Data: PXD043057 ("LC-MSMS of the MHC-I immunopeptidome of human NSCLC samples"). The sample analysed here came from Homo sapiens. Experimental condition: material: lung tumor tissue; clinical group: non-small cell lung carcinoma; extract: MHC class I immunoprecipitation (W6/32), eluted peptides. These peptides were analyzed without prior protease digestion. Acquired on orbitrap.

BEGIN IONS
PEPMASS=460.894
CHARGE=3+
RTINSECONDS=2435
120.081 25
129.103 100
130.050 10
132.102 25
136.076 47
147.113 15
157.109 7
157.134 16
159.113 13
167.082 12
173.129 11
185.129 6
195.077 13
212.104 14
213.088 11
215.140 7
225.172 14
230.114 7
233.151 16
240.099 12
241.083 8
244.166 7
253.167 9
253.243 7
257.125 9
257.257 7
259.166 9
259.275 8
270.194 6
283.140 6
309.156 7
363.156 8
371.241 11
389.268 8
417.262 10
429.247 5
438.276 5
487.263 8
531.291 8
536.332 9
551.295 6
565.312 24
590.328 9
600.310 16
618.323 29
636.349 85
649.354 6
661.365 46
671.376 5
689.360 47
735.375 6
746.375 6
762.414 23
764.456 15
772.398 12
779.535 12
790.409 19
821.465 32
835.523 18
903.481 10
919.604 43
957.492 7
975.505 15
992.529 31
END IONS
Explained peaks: 565.312 y(4) | 636.349 y(5) | 821.465 y(7) | 992.529 y(9) | 975.505 y(9)-NH3 | 240.099 b(2)-H2O | 241.083 b(2)-NH3 | 230.114 a(2) | 136.076 immonium Y
Shortlist:
- QEMGNGKANRLY, 99%
PTMs: none | Calculated monoisotopic mass: 1379.6616 Da | Bonds covered: 4 of 11 | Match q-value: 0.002 | Taxon: Homo sapiens | Precursor neutral mass: 1379.660 Da | Stretches of unproven order: Q1-M3, G4-N5, G6-K7, N9-Y12